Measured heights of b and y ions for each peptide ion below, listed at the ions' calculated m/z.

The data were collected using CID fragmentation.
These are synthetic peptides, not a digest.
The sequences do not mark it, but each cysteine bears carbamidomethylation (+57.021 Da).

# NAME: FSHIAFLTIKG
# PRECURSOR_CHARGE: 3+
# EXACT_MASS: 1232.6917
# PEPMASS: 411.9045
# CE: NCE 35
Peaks
> 186.587 = 67 (b3(2+))
> 204.134 = 200 (y2)
> 209.637 = 266 (y4(2+))
> 266.179 = 333 (y5(2+))
> 278.648 = 200 (b5(2+))
> 317.218 = 533 (y3)
> 339.713 = 200 (y6(2+))
> 352.182 = 400 (b6(2+))
> 372.167 = 266 (b3)
> 375.231 = 466 (y7(2+))
> 418.266 = 999 (y4)
> 459.248 = 200 (b8(2+))
> 485.251 = 133 (b4)
> 500.303 = 266 (y9(2+))
> 515.790 = 67 (b9(2+))
> 531.350 = 599 (y5)
> 543.819 = 200 (y10(2+))
> 556.288 = 333 (b5)
> 579.837 = 400 (b10(2+))
> 678.419 = 200 (y6)
> 703.356 = 400 (b6)
> 816.440 = 133 (b7)

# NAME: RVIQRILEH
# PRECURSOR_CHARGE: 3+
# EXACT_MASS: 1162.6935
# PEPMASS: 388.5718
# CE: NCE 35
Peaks
> 156.077 = 150 (y1)
> 249.163 = 20 (b4(2+))
> 327.214 = 80 (b5(2+))
> 369.261 = 70 (b3)
> 398.203 = 10 (y3)
> 440.298 = 120 (b7(2+))
> 497.319 = 20 (b4)
> 504.819 = 999 (b8(2+))
> 511.287 = 20 (y4)

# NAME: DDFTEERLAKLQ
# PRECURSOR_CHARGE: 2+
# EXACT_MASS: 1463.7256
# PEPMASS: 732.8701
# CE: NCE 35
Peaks
> 231.061 = 10 (b2)
> 260.160 = 30 (y2)
> 378.130 = 30 (b3)
> 388.255 = 70 (y3)
> 459.293 = 20 (y4)
> 479.177 = 40 (b4)
> 539.246 = 10 (b9(2+))
> 544.309 = 40 (y9(2+))
> 572.377 = 30 (y5)
> 603.293 = 40 (b10(2+))
> 608.220 = 10 (b5)
> 617.843 = 290 (y10(2+))
> 659.836 = 999 (b11(2+))
> 675.357 = 130 (y11(2+))
> 857.520 = 100 (y7)
> 893.364 = 70 (b7)
> 986.563 = 60 (y8)
> 1006.448 = 120 (b8)
> 1077.485 = 589 (b9)
> 1087.611 = 50 (y9)
> 1205.580 = 230 (b10)
> 1318.664 = 30 (b11)

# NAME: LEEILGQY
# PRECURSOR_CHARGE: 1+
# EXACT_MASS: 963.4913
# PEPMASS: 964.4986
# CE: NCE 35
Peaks
> 310.140 = 20 (y2)
> 367.161 = 40 (y3)
> 372.177 = 150 (b3)
> 480.245 = 210 (y4)
> 485.261 = 280 (b4)
> 593.329 = 110 (y5)
> 598.345 = 380 (b5)
> 655.366 = 190 (b6)
> 722.372 = 90 (y6)
> 783.425 = 999 (b7)

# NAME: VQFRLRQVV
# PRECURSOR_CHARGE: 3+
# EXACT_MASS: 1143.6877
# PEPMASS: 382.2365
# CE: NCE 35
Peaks
> 118.086 = 10 (y1)
> 228.134 = 90 (b2)
> 459.288 = 999 (y7(2+))
> 464.777 = 30 (b7(2+))
> 501.314 = 10 (y4)
> 514.312 = 250 (b8(2+))
> 523.317 = 579 (y8(2+))

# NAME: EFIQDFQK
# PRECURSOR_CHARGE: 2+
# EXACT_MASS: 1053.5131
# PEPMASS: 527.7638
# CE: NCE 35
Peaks
> 275.171 = 40 (y2)
> 277.118 = 60 (b2)
> 333.166 = 30 (y5(2+))
> 389.708 = 210 (y6(2+))
> 390.202 = 60 (b3)
> 422.240 = 100 (y3)
> 463.243 = 20 (y7(2+))
> 518.261 = 999 (b4)
> 537.267 = 519 (y4)
> 633.288 = 20 (b5)
> 665.325 = 430 (y5)
> 778.409 = 110 (y6)
> 780.356 = 20 (b6)
> 908.415 = 40 (b7)

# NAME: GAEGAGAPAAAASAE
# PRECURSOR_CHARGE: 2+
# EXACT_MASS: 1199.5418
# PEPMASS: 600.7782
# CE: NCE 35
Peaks
> 219.098 = 30 (y2)
> 258.108 = 40 (b3)
> 306.130 = 40 (y3)
> 315.130 = 20 (b4)
> 377.167 = 60 (y4)
> 386.167 = 140 (b5)
> 443.188 = 60 (b6)
> 448.204 = 80 (y5)
> 514.226 = 490 (b7)
> 519.241 = 130 (y6)
> 590.278 = 80 (y7)
> 611.278 = 10 (b8)
> 682.315 = 140 (b9)
> 687.331 = 999 (y8)
> 753.353 = 90 (b10)
> 758.368 = 100 (y9)
> 815.389 = 300 (y10)
> 824.390 = 100 (b11)
> 886.427 = 30 (y11)
> 895.427 = 130 (b12)
> 943.448 = 70 (y12)
> 982.459 = 80 (b13)
> 1053.496 = 130 (b14)
> 1072.491 = 20 (y13)

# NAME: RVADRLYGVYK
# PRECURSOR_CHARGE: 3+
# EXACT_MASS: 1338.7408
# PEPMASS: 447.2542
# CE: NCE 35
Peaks
> 128.592 = 50 (b2(2+))
> 147.113 = 110 (y1)
> 299.675 = 50 (b5(2+))
> 310.176 = 110 (y2)
> 371.710 = 10 (y6(2+))
> 409.245 = 10 (y3)
> 437.748 = 80 (b7(2+))
> 442.241 = 180 (b4)
> 466.266 = 140 (y4)
> 507.274 = 20 (y8(2+))
> 515.793 = 529 (b9(2+))
> 592.327 = 40 (y10(2+))
> 597.325 = 999 (b10(2+))
> 598.342 = 649 (b5)
> 629.329 = 30 (y5)
> 742.413 = 20 (y6)

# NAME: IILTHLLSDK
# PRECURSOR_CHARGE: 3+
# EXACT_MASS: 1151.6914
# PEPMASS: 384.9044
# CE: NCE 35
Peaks
> 227.175 = 100 (b2)
> 340.259 = 50 (b3)
> 349.172 = 20 (y3)
> 356.703 = 20 (y6(2+))
> 407.227 = 20 (y7(2+))
> 463.769 = 999 (y8(2+))
> 520.311 = 150 (y9(2+))

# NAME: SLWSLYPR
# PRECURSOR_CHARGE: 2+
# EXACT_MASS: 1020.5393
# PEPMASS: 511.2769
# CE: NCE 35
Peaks
> 201.123 = 348 (b2)
> 272.172 = 281 (y2)
> 387.203 = 281 (b3)
> 411.219 = 999 (y6(2+))
> 435.235 = 763 (y3)
> 467.761 = 112 (y7(2+))
> 474.235 = 326 (b4)
> 548.319 = 168 (y4)
> 587.319 = 146 (b5)
> 635.351 = 494 (y5)
> 750.382 = 191 (b6)
> 821.430 = 752 (y6)

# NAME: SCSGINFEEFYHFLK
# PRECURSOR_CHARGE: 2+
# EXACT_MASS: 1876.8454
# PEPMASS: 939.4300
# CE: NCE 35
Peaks
> 335.102 = 30 (b3)
> 392.123 = 40 (b4)
> 407.265 = 190 (y3)
> 492.253 = 20 (y7(2+))
> 505.208 = 120 (b5)
> 544.324 = 290 (y4)
> 556.774 = 30 (y8(2+))
> 619.250 = 60 (b6)
> 630.308 = 20 (y9(2+))
> 687.330 = 90 (y10(2+))
> 707.388 = 340 (y5)
> 736.301 = 20 (b12(2+))
> 743.872 = 40 (y11(2+))
> 766.319 = 110 (b7)
> 772.383 = 240 (y12(2+))
> 809.835 = 20 (b13(2+))
> 815.899 = 699 (y13(2+))
> 854.456 = 410 (y6)
> 866.377 = 120 (b14(2+))
> 895.361 = 150 (b8)
> 983.499 = 320 (y7)
> 1024.404 = 60 (b9)
> 1112.541 = 539 (y8)
> 1171.472 = 90 (b10)
> 1259.609 = 529 (y9)
> 1334.536 = 80 (b11)
> 1373.652 = 999 (y10)
> 1471.595 = 240 (b12)
> 1486.737 = 100 (y11)
> 1543.758 = 100 (y12)
> 1618.663 = 100 (b13)
> 1630.790 = 140 (y13)
> 1731.747 = 140 (b14)

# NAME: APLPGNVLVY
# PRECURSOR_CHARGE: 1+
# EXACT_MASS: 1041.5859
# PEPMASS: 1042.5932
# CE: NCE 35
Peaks
> 394.234 = 30 (y3)
> 436.255 = 180 (b5)
> 550.298 = 60 (b6)
> 649.367 = 270 (b7)
> 761.419 = 999 (y7)
> 762.451 = 340 (b8)
> 861.519 = 939 (b9)
> 874.503 = 140 (y8)
> 971.556 = 30 (y9)